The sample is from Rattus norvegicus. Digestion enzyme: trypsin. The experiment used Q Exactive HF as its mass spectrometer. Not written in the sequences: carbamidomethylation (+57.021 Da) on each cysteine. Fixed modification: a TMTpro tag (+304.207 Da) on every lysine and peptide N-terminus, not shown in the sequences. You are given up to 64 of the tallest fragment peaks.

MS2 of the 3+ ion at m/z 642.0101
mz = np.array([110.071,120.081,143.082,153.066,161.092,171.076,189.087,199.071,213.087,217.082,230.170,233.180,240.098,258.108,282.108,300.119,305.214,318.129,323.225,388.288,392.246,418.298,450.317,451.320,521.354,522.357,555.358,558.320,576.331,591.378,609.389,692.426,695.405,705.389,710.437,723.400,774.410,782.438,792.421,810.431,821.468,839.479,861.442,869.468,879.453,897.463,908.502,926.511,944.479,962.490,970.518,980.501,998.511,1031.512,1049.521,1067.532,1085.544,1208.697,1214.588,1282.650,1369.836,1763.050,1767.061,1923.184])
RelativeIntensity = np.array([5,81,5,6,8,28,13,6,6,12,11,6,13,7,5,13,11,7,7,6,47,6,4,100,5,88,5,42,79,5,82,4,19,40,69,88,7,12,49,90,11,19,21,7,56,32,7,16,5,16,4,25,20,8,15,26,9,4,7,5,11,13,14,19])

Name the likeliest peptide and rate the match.
SPSFSSTSETSAK
Match confidence: confident, 99%

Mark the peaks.
120.081 is imm. F, 161.092 is int(ST-CO), 171.076 is int(ST-H2O), 189.087 is int(ST), 199.071 is int(SE-H2O), 217.082 is int(SE), 300.119 is int(TSE-H2O), 305.214 is tag ion, 318.129 is int(TSE), 392.246 is b1, 451.320 is y1, 522.357 is y2, 558.320 is b3-H2O, 576.331 is b3, 591.378 is y3-H2O, 609.389 is y3, 692.426 is y4-H2O, 695.405 is a4, 705.389 is b4-H2O, 710.437 is y4, 723.400 is b4, 782.438 is a5, 792.421 is b5-H2O, 810.431 is b5, 821.468 is y5-H2O, 839.479 is y5, 869.468 is a6, 879.453 is b6-H2O, 897.463 is b6, 908.502 is y6-H2O, 926.511 is y6, 970.518 is a7, 980.501 is b7-H2O, 998.511 is b7, 1067.532 is b8-H2O, 1085.544 is b8, 1214.588 is b9

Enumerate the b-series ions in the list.
b1, b3, b4, b5, b6, b7, b8 and b9.

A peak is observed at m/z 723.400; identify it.
The ion b4 accounts for m/z 723.400: the first 4 residues (SPSF), charge 1+.

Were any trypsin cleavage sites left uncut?
No missed sites.

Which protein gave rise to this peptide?
Trafficking protein particle complex subunit 12 (Trappc12, D3ZE49), residues 232 to 244 (shared; other genes: 1).